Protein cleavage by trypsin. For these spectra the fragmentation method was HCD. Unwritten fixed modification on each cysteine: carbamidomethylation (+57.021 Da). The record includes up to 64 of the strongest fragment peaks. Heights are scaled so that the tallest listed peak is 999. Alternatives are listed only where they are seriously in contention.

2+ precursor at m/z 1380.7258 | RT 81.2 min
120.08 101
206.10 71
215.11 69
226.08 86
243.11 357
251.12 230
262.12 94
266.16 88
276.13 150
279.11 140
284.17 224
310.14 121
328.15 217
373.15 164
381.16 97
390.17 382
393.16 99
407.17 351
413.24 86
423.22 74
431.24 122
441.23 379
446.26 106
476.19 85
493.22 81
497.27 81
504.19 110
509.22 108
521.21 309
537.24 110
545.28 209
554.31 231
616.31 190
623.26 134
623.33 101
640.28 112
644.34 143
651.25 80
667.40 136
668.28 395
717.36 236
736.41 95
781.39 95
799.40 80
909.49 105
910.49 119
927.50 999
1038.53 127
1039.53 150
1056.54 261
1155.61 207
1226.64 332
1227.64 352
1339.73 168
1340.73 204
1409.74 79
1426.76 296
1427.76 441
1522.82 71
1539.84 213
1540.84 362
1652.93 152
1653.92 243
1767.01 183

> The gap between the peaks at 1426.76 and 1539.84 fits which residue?
Gap of 113.08 observed, consistent with residue mass 113.08 for leucine or isoleucine (L/I).

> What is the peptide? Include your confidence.
1. MFQNFPTELLLSLAVEPLTANFHK	very strong

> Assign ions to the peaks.
927.50  y8
1427.76  y13 M+1
668.28  b5
390.17  int FQN
441.23  int PTEL
1540.84  y14 M+1
243.11  int QN
1227.64  y11 M+1
407.17  b3
1226.64  y11
521.21  b4
1426.76  y13
1056.54  y9
1653.92  y15 M+1
717.36  y6
554.31  int PTELL
251.12  a2
284.17  y2
328.15  int PTE
1539.84  y14
545.28  y4
1155.61  y10
1340.73  y12 M+1
616.31  y5
1339.73  y12
1652.93  y15
1039.53  y9-H2O M+1
276.13  int FQ
644.34  int PLTANF
279.11  b2
667.40  int PTELLL
1038.53  y9-H2O
431.24  y3
310.14  int PTE-H2O
910.49  y8-H2O M+1
640.28  a5
504.19  b4-NH3
537.24  int FQNF
909.49  y8-H2O
120.08  F immonium
262.12  int NF
266.16  y2-H2O
413.24  int LAVE
497.27  int PLTAN
493.22  a4
651.25  b5-NH3
1409.74  y13-NH3
1522.82  y14-NH3
215.11  int QN-CO

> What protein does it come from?
Gamma-glutamyl hydrolase (GGH, Q92820), residues 173 to 196.

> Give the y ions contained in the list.
y2, y3, y4, y5, y6, y8, y9, y10, y11, y12, y13, y14 and y15.

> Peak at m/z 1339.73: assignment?
m/z 1339.73 is due to y12, that is, the last 12 residues (LAVEPLTANFHK), charge 1+.